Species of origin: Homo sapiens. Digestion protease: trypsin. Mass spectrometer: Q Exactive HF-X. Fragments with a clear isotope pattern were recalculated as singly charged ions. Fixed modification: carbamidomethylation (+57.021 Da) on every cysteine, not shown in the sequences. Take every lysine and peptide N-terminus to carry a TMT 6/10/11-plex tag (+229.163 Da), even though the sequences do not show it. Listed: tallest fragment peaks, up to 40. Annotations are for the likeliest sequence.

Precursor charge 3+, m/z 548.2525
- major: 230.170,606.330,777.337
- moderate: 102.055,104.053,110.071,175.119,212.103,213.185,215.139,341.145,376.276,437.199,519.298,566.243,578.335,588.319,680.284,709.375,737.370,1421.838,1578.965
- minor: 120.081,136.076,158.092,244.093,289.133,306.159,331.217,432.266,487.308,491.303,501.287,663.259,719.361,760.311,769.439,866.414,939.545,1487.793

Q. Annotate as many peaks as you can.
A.
- y1 +R, 175.119
- y2 +M, 306.159
- y3 +M, 437.199
- y4 +E, 566.243
- y5 +N, 680.284
- y6 +P, 777.337
- b1 +T, 331.217
- b2 +T, 432.266
- b3 +S, 519.298
- b4 +S, 606.330
- b5 +M, 737.370
- b6 +E, 866.414
- y1-NH3, 158.092
- y2-NH3, 289.133
- y5-NH3, 663.259
- y6-NH3, 760.311
- b3-H2O, 501.287
- b4-H2O, 588.319
- b5-H2O, 719.361
- a3, 491.303
- a4, 578.335
- a5, 709.375
- int. PN, 212.103
- int. NE, 244.093
- int. EPN, 341.145
- imm. E, 102.055
- imm. M, 104.053
- whole tag, 230.170

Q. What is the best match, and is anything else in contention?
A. TTSSMEPNEMMR
Confidence: 0.99
Other contenders: none in contention

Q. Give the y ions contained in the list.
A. y1, y2, y3, y4, y5 and y6.

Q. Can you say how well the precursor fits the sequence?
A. The theoretical m/z is 548.2527, which gives an error of -0.4 ppm.

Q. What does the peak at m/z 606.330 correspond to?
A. Assignment for m/z 606.330: b4, i.e. the first 4 residues (TTSS), charge 1+.